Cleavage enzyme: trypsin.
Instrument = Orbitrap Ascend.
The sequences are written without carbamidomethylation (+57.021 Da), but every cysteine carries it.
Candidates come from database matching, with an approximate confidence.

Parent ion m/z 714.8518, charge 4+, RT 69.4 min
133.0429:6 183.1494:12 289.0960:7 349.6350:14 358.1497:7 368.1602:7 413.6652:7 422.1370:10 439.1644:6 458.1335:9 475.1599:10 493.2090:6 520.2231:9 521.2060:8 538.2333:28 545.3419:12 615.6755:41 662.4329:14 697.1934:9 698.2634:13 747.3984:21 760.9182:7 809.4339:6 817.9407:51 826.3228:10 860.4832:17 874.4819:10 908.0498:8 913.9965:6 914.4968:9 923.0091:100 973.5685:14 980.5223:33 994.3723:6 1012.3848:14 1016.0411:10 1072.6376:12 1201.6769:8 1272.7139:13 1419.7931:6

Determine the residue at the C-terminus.
Lysine, symbol K.

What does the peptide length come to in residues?
The peptide has 24 residues.

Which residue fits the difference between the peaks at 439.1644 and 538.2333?
The spacing of 99.0689 matches valine (V), whose residue mass is 99.0684.

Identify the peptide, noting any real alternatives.
QM(ox)YVCQADPINTFAEVLISDLREK [high]

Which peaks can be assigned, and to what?
133.0429 [imm. C(cam)], 289.0960 [int. CQ], 422.1370 [b3-NH3], 439.1644 [b3], 475.1599 [int. CQAD], 520.2231 [b4-H2O], 521.2060 [b4-NH3], 538.2333 [b4], 545.3419 [y4], 615.6755 [y16+++], 698.2634 [b5], 747.3984 [y6], 760.9182 [y13++], 809.4339 [y14-NH3++], 817.9407 [y14++], 826.3228 [b6], 860.4832 [y7], 874.4819 [y15++], 913.9965 [y16-H2O++], 914.4968 [y16-NH3++], 923.0091 [y16++], 973.5685 [y8], 980.5223 [y17++], 994.3723 [b8-H2O], 1012.3848 [b8], 1016.0411 [y18++], 1072.6376 [y9], 1201.6769 [y10], 1272.7139 [y11], 1419.7931 [y12]

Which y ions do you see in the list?
y4, y6, y7, y8, y9, y10, y11, y12, y13, y14, y15, y16, y17 and y18.

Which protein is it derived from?
Condensin complex subunit capg-1 (capg-1, G5EFJ4), residues 444 to 467.

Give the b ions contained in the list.
b3, b4, b5, b6 and b8.